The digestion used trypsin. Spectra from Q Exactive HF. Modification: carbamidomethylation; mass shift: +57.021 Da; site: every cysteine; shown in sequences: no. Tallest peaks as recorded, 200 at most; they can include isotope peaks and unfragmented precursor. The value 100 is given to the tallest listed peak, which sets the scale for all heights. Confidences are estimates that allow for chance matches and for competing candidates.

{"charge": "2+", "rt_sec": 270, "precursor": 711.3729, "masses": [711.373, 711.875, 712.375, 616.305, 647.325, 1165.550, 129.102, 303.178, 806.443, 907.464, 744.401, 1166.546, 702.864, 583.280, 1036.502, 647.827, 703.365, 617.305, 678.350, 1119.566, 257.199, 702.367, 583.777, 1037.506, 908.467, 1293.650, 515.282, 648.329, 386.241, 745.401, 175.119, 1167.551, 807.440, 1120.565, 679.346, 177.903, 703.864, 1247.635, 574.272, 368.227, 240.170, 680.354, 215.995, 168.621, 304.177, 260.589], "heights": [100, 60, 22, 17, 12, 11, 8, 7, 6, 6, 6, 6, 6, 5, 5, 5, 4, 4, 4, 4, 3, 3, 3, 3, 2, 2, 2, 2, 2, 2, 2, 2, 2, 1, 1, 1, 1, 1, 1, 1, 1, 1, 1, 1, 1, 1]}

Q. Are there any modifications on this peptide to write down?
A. No, none to report.

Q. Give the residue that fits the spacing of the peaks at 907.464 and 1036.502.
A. That is a gap of 129.038, so it matches glutamate (E) (residue mass 129.043).

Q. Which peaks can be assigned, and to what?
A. 175.119 is y1 | 303.178 is y2 | 616.305 is y5 | 744.401 is y6 | 907.464 is y7 | 1036.502 is y8 | 1165.550 is y9 | 583.280 is y9²⁺ | 1293.650 is y10 | 647.325 is y10²⁺ | 257.199 is b2 | 386.241 is b3 | 515.282 is b4 | 678.350 is b5 | 806.443 is b6 | 1119.566 is b9 | 1247.635 is b10 | 574.272 is y9-H2O²⁺ | 240.170 is b2-NH3 | 368.227 is b3-H2O | 702.367 is parent-H2O²⁺ | 702.864 is parent-NH3²⁺ | 711.373 is parent²⁺ | 583.777 is y9²⁺ 13C | 617.305 is y5 13C | 647.827 is y10²⁺ 13C | 648.329 is y10²⁺ 13C2 | 703.365 is parent-NH3²⁺ 13C | 703.864 is parent-NH3²⁺ 13C2 | 711.875 is parent²⁺ 13C | 712.375 is parent²⁺ 13C2 | 745.401 is y6 13C | 807.440 is b6 13C | 908.467 is y7 13C | 1037.506 is y8 13C | 1120.565 is b9 13C | 1166.546 is y9 13C | 1167.551 is y9 13C2

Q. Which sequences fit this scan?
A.
1) KKEEYKPSEQR (very strong, 99%)

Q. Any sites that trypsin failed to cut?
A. 2 found, after K1 and K2.

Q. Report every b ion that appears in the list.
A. b2, b3, b4, b5, b6, b9 and b10.